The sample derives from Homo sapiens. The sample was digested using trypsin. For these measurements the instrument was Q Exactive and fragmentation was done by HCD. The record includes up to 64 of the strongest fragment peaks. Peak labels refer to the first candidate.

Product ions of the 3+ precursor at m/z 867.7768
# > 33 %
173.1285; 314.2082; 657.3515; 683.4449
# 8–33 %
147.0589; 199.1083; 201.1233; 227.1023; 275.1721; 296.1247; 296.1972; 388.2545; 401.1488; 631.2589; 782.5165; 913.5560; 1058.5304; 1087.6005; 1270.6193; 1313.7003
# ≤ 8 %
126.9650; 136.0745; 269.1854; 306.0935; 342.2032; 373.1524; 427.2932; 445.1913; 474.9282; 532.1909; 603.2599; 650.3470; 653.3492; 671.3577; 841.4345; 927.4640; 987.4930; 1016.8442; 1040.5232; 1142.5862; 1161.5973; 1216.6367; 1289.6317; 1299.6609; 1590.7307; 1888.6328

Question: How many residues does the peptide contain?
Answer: Length: 24 residues.

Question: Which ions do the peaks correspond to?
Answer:
y3	275.1721
y4	388.2545
y7	683.4449
y8	782.5165
y9	913.5560
y10	1087.6005
y11	1216.6367
y12	1313.7003
y12++	657.3515
b2	201.1233
b3	314.2082
b4	427.2932
b6	671.3577
b9	987.4930
b10	1058.5304
b3-H2O	296.1972
b6-H2O	653.3492
b8-H2O	841.4345
b10-H2O	1040.5232
b12-H2O	1270.6193
a2	173.1285
internal EP-CO	199.1083
internal EP	227.1023
internal C(pam)M	306.0935
internal LID	342.2032
internal PEC(pam)	401.1488
internal IDES	445.1913
internal PEC(pam)M	532.1909
internal PEC(pam)MV	631.2589

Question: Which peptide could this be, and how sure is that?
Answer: SILIDESTQATEPEC(pam)MVPVVLGAK [0.90]

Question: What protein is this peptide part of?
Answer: Regulator of nonsense transcripts 1 (UPF1, Q92900), residues 643 to 666.

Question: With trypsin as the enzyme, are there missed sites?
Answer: None were missed.